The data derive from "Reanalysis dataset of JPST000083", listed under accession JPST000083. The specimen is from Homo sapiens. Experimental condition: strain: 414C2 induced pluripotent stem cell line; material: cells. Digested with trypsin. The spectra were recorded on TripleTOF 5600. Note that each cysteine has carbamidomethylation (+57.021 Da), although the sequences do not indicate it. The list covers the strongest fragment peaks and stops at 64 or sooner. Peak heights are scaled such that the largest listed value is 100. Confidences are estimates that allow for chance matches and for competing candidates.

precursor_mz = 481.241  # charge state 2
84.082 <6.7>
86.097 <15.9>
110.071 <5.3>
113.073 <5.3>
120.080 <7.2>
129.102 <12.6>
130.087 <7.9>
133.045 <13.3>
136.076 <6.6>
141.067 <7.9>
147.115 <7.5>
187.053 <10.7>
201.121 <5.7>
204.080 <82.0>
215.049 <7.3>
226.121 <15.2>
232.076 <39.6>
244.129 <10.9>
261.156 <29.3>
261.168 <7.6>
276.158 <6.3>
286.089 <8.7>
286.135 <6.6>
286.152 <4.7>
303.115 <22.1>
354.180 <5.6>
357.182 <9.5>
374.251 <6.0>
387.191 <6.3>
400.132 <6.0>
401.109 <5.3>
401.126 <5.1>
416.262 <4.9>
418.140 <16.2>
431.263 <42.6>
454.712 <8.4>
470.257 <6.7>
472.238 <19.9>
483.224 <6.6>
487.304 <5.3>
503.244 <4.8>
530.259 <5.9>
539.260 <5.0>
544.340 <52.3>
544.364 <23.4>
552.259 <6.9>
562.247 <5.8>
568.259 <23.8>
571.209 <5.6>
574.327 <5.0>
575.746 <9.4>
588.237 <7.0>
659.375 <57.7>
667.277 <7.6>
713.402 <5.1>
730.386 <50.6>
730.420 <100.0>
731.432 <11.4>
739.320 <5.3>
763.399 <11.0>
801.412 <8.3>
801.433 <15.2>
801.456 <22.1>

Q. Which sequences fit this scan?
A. CAADLGLNK
Probability: 99%

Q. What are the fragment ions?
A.
- immonium K-NH3, 84.082
- immonium L/I, 86.097
- y1-H2O, 129.102
- y1-NH3, 130.087
- a1, 133.045
- y1, 147.115
- a2, 204.080
- b2, 232.076
- y2-NH3, 244.129
- y2, 261.156
- b3, 303.115
- b4-H2O, 400.132
- b4, 418.140
- y4, 431.263
- p-H2O(2+), 472.238
- y5, 544.340
- b6, 588.237
- y6, 659.375
- y7, 730.420
- y8, 801.456

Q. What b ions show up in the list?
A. b2, b3, b4 and b6.

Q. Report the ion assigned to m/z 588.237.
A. The signal at m/z 588.237 is annotated b6: the first 6 residues (CAADLG), charge 1+.

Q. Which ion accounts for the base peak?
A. The identity of the m/z 730.420 peak is y7: the last 7 residues (ADLGLNK), charge 1+.